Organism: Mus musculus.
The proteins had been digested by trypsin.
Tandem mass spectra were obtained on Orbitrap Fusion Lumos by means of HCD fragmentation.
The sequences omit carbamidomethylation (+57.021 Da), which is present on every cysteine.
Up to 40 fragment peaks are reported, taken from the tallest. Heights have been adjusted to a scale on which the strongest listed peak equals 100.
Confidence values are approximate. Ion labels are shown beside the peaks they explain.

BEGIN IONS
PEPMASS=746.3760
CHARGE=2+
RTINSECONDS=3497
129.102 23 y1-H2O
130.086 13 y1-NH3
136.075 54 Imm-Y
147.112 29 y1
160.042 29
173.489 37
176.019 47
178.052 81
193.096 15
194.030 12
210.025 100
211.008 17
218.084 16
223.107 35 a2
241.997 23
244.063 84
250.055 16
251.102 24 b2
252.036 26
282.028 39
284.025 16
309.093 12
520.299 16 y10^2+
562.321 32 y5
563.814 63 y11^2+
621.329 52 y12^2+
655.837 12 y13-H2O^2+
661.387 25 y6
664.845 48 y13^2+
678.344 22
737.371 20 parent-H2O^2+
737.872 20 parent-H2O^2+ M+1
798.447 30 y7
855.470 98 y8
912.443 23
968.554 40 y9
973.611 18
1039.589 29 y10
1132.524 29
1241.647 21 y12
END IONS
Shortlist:
- YSN[Deamidated]SALGHVNSTIK, very strong, 99%
Mods: deamidation on N3 | Monoisotopic mass: 1490.7365 Da | Error: +0.6 ppm | Intensity explained: 51% | Cleavages seen: 10 of 13 | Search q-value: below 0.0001 | Protein match: Reticulon-4 (Rtn4, Q99P72) | Location: 1061-1074 | Organism: Mus musculus | Precursor neutral mass: 1490.737 Da | Order not fixed by the main ion series: N10-I13